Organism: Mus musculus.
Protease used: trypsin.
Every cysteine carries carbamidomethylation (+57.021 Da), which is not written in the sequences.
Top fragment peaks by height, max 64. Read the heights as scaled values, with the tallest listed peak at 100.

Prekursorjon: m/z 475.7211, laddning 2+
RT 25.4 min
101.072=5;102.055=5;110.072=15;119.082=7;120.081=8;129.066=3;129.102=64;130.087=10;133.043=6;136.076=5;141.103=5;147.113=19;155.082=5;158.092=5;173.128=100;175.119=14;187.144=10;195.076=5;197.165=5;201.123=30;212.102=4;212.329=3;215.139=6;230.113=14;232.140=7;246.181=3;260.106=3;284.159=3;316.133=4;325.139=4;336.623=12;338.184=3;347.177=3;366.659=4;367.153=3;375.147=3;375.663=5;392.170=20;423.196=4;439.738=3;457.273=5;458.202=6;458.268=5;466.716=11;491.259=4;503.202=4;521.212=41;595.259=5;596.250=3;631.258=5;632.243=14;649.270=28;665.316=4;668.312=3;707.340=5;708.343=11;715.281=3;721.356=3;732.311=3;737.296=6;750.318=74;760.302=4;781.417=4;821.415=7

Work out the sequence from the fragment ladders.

The uncharged mass of the precursor at m/z 475.7211 (2+) is 949.428 Da.

The y series goes from the C-terminus, and its starting value is water plus a proton (19.018):
y1 175.119: +156.101 = R
y2 232.140: +57.021 = G
y3 392.170: +160.030 = C(+57.02)
y4 521.212: +129.042 = E
y5 649.270: +128.058 = Q
y6 750.318: +101.048 = T
Last y ion to whole peptide (MH+): 200.12 = a gap that could be L/I + S, or T + V

So far the sequence reads [gap 200.12]TQECGR, with masses in place of the unread parts.

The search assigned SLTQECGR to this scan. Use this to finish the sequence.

200.12 = SL (calculated 200.116)
The whole peptide comes to 949.429 Da, against 949.428 measured.

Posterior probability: 99%
Peak labels: imm(Q) 101.07, imm(E) 102.06, imm(C(cam)) 133.04, y1-NH3 158.09, a2 173.13, y1 175.12, int. LT-CO 187.14, b2 201.12, int. TQ-H2O 212.10, int. LT 215.14, int. TQ 230.11, y2 232.14, b3-H2O 284.16, y5-H2O²⁺ 316.13, y5²⁺ 325.14, y6-H2O²⁺ 366.66, y6-NH3²⁺ 367.15, y3-NH3 375.15, y6²⁺ 375.66, y3 392.17, y7-H2O²⁺ 423.20, prec-H2O²⁺ 466.72, y4-H2O 503.20, y4 521.21, y5-H2O 631.26, y5-NH3 632.24, y5 649.27, y6-H2O 732.31, y6 750.32